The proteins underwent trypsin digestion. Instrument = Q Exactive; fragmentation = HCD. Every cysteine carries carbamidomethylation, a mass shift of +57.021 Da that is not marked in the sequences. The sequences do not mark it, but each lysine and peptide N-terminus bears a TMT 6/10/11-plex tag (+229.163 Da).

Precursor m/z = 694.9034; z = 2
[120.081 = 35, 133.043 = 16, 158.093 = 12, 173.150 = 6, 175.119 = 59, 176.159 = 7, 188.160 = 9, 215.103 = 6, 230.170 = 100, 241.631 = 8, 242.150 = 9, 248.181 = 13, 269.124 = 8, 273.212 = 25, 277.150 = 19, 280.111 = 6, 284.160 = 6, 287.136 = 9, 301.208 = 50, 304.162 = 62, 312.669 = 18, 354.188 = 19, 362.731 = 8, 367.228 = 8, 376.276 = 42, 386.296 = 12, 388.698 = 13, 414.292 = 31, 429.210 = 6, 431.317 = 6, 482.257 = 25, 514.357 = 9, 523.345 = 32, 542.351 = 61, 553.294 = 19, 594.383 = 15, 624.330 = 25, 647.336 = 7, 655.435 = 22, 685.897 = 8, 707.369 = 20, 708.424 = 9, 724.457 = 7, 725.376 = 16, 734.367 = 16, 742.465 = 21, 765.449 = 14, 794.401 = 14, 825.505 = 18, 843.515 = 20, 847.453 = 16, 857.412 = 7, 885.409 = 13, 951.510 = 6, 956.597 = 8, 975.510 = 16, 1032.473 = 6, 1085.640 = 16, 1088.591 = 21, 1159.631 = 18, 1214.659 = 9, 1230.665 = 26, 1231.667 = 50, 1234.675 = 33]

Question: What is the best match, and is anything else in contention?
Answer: ALQISTLEER
Chance of being right: 0.99

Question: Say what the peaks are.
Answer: y1-NH3 158.093, y1 175.119, cleaved tag 230.170, int(LQ) 242.150, a1 273.212, y2-NH3 287.136, b1 301.208, y2 304.162, a2 386.296, b2 414.292, a3 514.357, b3 542.351, y5 647.336, b4 655.435, parent-H2O^2 685.897, b5-H2O 724.457, y6 734.367, b5 742.465, b6-H2O 825.505, b6 843.515, y7 847.453, b7 956.597, y8 975.510, b8 1085.640, y9 1088.591
Probably mixed in: HDAATCFVDAGNAFK, charge 3, m/z 694.69; its peaks: y1 376.276, b2 482.257, y2 523.345, b3 553.294, y3 594.383, b4 624.330, y4 708.424, b5 725.376, y5 765.449, b6 885.409, y7 951.510, b7 1032.473